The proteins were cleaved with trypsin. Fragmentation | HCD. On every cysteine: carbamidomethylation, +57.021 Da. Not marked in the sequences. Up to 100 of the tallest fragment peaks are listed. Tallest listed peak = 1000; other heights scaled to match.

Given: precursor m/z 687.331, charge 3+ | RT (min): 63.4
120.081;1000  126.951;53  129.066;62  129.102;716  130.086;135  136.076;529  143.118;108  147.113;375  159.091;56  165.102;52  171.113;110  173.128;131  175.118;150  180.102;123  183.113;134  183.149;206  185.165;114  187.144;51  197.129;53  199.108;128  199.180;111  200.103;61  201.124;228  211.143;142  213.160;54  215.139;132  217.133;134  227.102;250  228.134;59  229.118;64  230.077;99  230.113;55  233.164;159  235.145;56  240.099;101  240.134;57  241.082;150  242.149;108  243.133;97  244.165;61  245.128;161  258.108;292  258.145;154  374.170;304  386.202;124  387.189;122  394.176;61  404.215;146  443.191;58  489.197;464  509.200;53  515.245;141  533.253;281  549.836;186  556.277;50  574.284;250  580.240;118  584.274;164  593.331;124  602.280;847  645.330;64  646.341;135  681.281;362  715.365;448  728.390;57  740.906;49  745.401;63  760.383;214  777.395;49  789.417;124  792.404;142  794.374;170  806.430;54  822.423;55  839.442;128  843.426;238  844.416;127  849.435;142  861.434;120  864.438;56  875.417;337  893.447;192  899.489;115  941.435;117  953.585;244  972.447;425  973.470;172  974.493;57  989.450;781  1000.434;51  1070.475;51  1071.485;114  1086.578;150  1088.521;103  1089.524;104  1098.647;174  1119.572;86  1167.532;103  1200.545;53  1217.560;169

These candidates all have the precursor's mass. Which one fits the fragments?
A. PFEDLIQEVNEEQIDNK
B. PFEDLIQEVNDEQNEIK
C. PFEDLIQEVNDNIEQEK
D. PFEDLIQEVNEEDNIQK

C, i.e. PFEDLIQEVNDNIEQEK.

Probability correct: 99%
Ion assignments: 120.081 is F immonium, 602.280 is b5, 989.450 is y8, 129.102 is y1-H2O, 489.197 is b4, 715.365 is b6, 147.113 is y1, 875.417 is y7, 374.170 is b3, 258.108 is int. QE, 533.253 is y4, 574.284 is a5, 843.426 is b7, 201.124 is int. DL-CO, 760.383 is y6, 1217.560 is y10, 584.274 is b5-H2O, 245.128 is b2, 258.145 is y2-H2O, 404.215 is y3, 515.245 is y4-H2O, 646.341 is y5, 130.086 is y1-NH3, 217.133 is a2, 215.139 is int. IE-CO, 386.202 is y3-H2O, 387.189 is y3-NH3, 1071.485 is y9-NH3, 242.149 is int. IQ, 1089.524 is y9 iso1, 1088.521 is y9, 240.099 is int. QE-H2O, 230.077 is int. ND, 243.133 is int. IE, 229.118 is int. DL, 228.134 is int. NI, 443.191 is int. VNDN, 230.113 is int. QE-CO, 1200.545 is y10-NH3, 777.395 is y13-H2O 2+